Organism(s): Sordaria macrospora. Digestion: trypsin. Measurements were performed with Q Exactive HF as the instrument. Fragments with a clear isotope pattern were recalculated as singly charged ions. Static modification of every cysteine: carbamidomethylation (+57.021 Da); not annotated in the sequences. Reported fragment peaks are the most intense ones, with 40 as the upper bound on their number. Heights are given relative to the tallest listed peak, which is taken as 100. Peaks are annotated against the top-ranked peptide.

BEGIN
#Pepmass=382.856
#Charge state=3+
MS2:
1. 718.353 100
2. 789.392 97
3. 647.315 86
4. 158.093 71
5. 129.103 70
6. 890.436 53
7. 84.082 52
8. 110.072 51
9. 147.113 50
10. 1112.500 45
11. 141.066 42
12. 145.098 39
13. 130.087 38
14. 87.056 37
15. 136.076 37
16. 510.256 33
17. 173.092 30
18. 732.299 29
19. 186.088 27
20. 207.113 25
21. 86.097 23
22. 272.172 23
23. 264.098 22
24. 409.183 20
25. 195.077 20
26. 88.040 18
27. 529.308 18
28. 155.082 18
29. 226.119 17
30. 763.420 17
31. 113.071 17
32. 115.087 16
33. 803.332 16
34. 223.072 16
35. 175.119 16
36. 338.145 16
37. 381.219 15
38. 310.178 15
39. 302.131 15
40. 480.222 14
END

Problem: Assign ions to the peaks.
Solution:
y1	147.113
y2	310.178
y3	381.219
y4	510.256
y5	647.315
y6	718.353
y7	789.392
y8	890.436
b2	186.088
y1-H2O	129.103
y1-NH3	130.087
a1	87.056
a2	158.093
AT-CO internal	145.098
AT-H2O internal	155.082
AT internal	173.092
AHE internal	338.145
AAHE internal	409.183
immonium K-NH3	84.082
immonium H	110.072
immonium Y	136.076

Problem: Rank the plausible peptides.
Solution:
  NAATAAHEAYK (0.99)

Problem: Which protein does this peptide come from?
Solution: 14-3-3 domain-containing protein (SMACR_04577, A0A8S9A2I6), residues 123 to 133.

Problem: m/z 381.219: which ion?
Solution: The peak at m/z 381.219 comes from y3, that is, the last 3 residues (AYK), charge 1+.

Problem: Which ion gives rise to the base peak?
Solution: The signal at m/z 718.353 is annotated y6: the last 6 residues (AHEAYK), charge 1+.

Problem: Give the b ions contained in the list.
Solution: b2.